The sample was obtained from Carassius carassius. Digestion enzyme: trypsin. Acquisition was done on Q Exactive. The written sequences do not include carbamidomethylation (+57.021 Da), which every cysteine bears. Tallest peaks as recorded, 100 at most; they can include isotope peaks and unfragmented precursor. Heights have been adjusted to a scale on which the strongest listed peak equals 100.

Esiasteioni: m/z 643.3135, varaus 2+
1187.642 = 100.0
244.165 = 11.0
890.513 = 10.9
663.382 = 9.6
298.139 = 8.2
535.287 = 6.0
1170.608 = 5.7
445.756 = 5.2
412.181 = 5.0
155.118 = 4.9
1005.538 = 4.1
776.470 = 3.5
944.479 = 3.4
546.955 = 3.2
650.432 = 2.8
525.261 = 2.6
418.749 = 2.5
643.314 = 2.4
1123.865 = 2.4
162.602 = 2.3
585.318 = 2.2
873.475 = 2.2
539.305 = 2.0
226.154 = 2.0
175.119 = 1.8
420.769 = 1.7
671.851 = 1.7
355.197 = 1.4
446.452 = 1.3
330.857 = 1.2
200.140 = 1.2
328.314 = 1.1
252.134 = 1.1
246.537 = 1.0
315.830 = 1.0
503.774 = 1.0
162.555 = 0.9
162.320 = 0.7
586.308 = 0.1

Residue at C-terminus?
Lysine (K).

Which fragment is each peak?
y2-H2O at 226.154 | y2 at 244.165 | b3-H3PO4 at 298.139 | y3-NH3 at 355.197 | b4-H3PO4 at 412.181 | y7^2 at 445.756 | y4 at 535.287 | parent^2 at 643.314 | y5 at 663.382 | y6 at 776.470 | y7-NH3 at 873.475 | y7 at 890.513 | b8-H3PO4 at 944.479 | y8 at 1005.538

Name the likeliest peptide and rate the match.
S(ph)IDNIKYQPK 0.99

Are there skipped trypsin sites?
After K6; 1 in total.